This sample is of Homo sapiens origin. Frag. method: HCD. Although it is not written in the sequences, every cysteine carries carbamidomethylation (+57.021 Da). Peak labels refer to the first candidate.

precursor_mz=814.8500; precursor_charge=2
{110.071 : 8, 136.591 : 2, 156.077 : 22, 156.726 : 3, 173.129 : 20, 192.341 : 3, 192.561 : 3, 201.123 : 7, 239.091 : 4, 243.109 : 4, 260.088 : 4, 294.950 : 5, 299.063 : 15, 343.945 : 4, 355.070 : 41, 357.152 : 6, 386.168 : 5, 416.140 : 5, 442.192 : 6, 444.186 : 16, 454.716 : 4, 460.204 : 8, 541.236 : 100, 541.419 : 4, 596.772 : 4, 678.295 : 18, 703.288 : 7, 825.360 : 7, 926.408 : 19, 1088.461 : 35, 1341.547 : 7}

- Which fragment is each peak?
  y1 = 156.077, y2 = 243.109, y4 = 357.152, y5 = 444.186, y6 = 541.236, y7 = 678.295, y8 = 825.360, y9 = 926.408, y13 = 1341.547, b2 = 201.123, b5 = 460.204, b7 = 703.288, b10 = 1088.461, b5-H2O = 442.192, a2 = 173.129, int SGD = 260.088, int PSGGS = 386.168, int GDQD = 416.140, immonium H = 110.071

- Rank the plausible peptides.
  SLSGDQDTFHPSGGSH (confidence 99%)

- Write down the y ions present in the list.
  y1, y2, y4, y5, y6, y7, y8, y9 and y13.

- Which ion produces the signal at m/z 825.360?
  m/z 825.360 is assigned as y8, that is, the last 8 residues (FHPSGGSH), charge 1+.

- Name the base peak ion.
  The identity of the m/z 541.236 peak is y6: the last 6 residues (PSGGSH), charge 1+.